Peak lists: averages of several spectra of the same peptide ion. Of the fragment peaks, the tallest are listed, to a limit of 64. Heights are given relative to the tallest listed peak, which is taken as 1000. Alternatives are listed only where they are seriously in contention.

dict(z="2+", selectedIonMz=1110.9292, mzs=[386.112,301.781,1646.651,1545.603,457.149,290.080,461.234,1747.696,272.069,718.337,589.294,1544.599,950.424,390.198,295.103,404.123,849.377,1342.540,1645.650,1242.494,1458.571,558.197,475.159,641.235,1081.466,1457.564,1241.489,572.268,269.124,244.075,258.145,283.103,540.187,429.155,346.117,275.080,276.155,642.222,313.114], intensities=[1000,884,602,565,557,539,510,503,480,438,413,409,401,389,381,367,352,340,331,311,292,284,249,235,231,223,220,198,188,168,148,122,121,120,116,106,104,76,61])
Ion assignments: 258.145: y2-18, 272.069: b2-18, 275.080: internal C[Carbamidomethyl]N, 276.155: y2, 290.080: b2, 346.117: internal C[Carbamidomethyl]NA, 386.112: b3-18, 390.198: y3, 404.123: b3, 457.149: b4-18, 461.234: y4, 475.159: b4, 558.197: b5-18, 572.268: y5-17, 589.294: y5, 718.337: y6, 849.377: y7, 950.424: y8, 1081.466: y9, 1241.489: y10, 1242.494: y10 M+1, 1342.540: y11, 1457.564: y12, 1458.571: y12 M+1, 1544.599: y13, 1545.603: y13 M+1, 1645.650: y14, 1646.651: y14 M+1
Peptide call: EC[Carbamidomethyl]NATTSDTC[Carbamidomethyl]MTMEQANEK, high
Molecular formula: C83H137N25O38S4; Monoisotopic mass: 2219.8439 Da; Protein: Protein TraV (traV, P41069); Location: 27-45; Order taken from the database: E1-C2, E18-K19

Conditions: The sample was sourced from Escherichia coli. Fragmentation: HCD.